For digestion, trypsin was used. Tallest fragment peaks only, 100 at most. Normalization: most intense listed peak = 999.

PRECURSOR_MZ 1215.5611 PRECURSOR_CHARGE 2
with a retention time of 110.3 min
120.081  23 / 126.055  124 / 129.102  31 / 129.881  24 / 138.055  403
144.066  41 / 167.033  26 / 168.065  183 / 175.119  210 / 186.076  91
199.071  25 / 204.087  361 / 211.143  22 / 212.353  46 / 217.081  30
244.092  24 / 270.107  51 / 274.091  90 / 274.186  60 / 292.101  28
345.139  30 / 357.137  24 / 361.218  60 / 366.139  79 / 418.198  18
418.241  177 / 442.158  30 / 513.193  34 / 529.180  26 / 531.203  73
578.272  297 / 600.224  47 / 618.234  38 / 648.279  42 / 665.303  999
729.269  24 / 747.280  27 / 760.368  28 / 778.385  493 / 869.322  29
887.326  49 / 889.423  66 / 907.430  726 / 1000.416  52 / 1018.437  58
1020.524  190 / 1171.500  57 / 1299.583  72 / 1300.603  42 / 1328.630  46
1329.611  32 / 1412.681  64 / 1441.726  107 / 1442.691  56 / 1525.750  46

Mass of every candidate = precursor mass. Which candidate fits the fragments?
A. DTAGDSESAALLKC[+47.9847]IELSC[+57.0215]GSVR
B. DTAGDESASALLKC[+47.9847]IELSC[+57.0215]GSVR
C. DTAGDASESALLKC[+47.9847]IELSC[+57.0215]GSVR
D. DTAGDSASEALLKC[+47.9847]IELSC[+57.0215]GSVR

Answer: C
The counts of b and y ions that match are 16 for A, 17 for B, 19 for C and 17 for D.

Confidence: high
Identified fragments: 175.119 y1 | 274.186 y2 | 361.218 y3 | 418.241 y4 | 578.272 y5 | 665.303 y6 | 778.385 y7 | 907.430 y8 | 1020.524 y9 | 1171.500 y10 | 1299.583 y11 | 1412.681 y12 | 1525.750 y13 | 217.081 b2 | 345.139 b4 | 531.203 b6 | 618.234 b7 | 747.280 b8 | 1018.437 b11 | 648.279 y6-NH3 | 760.368 y7-H2O | 889.423 y8-H2O | 199.071 b2-H2O | 270.107 b3-H2O | 442.158 b5-H2O | 513.193 b6-H2O | 600.224 b7-H2O | 729.269 b8-H2O | 887.326 b10-H2O | 1000.416 b11-H2O | 244.092 internal-AGD